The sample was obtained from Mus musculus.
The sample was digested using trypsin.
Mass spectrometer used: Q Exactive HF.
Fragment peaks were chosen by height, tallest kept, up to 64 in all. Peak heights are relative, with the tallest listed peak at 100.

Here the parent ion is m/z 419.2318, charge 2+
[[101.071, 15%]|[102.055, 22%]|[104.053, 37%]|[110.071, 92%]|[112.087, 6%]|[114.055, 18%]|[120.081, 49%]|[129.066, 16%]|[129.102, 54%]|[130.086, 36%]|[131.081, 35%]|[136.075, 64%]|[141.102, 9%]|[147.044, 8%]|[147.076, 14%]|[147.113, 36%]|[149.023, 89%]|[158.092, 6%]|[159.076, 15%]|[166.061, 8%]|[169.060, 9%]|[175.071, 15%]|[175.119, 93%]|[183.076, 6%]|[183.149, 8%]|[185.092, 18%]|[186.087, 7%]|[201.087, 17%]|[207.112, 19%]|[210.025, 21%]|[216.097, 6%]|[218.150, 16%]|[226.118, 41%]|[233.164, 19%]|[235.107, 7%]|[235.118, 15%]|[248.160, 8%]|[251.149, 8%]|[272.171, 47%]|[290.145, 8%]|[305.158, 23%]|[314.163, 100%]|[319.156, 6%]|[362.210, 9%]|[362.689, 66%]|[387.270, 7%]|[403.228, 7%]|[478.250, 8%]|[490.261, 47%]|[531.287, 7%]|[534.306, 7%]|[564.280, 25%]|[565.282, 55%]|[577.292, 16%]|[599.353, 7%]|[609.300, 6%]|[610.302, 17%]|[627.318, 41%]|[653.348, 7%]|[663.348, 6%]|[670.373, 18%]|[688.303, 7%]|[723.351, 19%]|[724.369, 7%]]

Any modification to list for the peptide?
No, there is none to report.

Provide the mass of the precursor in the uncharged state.
Taking the proton mass 1.00728 off the m/z and then multiplying by 2 gives 836.449 Da.

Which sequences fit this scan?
{"LPHSIDR": "very high"}

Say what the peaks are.
175.119 (y1 +R), 290.145 (y2 +D), 403.228 (y3 +I), 490.261 (y4 +S), 627.318 (y5 +H), 314.163 (y5++), 724.369 (y6 +P), 362.689 (y6++), 663.348 (b6), 158.092 (y1-NH3), 305.158 (y5-H2O++), 183.149 (a2), 110.071 (imm(H)), 112.087 (imm(R-NH3))

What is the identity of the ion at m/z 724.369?
Ion: y6. m/z: 724.369. Corresponds to the last 6 residues (PHSIDR), charge 1+.